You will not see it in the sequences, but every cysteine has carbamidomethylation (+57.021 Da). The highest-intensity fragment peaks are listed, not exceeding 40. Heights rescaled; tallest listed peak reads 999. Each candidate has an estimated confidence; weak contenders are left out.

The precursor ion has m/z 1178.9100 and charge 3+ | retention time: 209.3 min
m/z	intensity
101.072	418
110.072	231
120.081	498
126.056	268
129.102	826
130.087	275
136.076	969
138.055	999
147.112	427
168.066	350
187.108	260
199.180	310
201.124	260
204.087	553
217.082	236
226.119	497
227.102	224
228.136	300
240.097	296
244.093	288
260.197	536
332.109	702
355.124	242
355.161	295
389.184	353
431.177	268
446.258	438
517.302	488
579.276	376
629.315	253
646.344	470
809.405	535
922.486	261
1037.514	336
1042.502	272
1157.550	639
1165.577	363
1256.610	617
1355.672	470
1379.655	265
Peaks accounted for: 147.112 = y1, 260.197 = y2, 446.258 = y4, 517.302 = y5, 646.344 = y6, 809.405 = y7, 922.486 = y8, 1037.514 = y9, 1165.577 = y10, 1379.655 = y12, 1042.502 = b9, 1157.550 = b10, 579.276 = b10^2, 1256.610 = b11, 1355.672 = b12, 129.102 = y1-H2O, 130.087 = y1-NH3, 629.315 = y6-NH3, 199.180 = a2, 187.108 = int VS, 217.082 = int SE, 228.136 = int VQ, 244.093 = int QD, 332.109 = int SED, 431.177 = int VSED, 101.072 = immonium Q, 136.076 = immonium Y
Match: LLQGTREEDDVVSEDLVQQDVQDLYEAGELK at M+1
Probability: 0.90
Species: Homo sapiens

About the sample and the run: Species of origin: Homo sapiens. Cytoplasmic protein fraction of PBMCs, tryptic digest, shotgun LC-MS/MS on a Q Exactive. Recorded for this sample: material: peripheral blood mononuclear cells; treatment: inflammatory stimulation plus dexamethasone; extract: cytoplasmic proteins. Dissociation method: HCD.